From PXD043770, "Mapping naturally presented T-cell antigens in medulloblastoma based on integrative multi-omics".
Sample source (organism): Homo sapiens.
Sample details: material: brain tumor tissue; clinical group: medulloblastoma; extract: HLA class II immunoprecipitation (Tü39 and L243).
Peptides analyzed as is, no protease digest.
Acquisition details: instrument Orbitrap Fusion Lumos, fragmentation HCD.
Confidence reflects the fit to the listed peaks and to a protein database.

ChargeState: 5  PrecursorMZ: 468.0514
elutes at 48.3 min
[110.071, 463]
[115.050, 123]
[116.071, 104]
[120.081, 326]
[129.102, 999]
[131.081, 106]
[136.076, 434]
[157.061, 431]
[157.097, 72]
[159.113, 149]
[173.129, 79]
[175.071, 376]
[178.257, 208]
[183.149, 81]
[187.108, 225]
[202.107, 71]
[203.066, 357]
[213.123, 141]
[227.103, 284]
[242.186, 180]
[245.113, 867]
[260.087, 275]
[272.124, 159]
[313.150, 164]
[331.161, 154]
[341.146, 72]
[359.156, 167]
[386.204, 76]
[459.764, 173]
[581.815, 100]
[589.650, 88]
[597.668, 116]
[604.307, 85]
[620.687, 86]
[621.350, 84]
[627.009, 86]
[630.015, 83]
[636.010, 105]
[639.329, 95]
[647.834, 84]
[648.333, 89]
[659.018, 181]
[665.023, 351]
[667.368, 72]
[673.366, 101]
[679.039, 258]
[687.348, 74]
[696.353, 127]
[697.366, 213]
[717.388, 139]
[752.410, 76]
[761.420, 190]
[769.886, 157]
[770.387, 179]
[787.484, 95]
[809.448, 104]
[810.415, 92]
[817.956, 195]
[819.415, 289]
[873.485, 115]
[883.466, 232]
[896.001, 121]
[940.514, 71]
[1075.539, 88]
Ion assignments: y2 (245.113) | y10^2 (581.815) | y11^2 (639.329) | y12^2 (696.353) | y13^2 (769.886) | y14^2 (819.415) | y15^2 (883.466) | y16^3 (627.009) | y18^3 (679.039) | b2 (187.108) | b4 (359.156) | y2-H2O (227.103) | y12-H2O^2 (687.348) | y14-H2O^2 (810.415) | b4-H2O (341.146) | a2 (159.113) | a4 (331.161) | int SDG (260.087) | int DGV (272.124) | imm(F) (120.081) | y13^2 M+1 (770.387)
Putative IDs:
1) VSDGVIKVFNDMKVRKSSTPE (99%)
Modifications: none; Mass error: +0.0 ppm; Matched intensity: 37%; Bonds covered: 11 of 20; Protein's organism: Homo sapiens; Neutral mass: 2335.221 Da; Order not fixed by the main ion series: V1-S2, M12-T19, P20-E21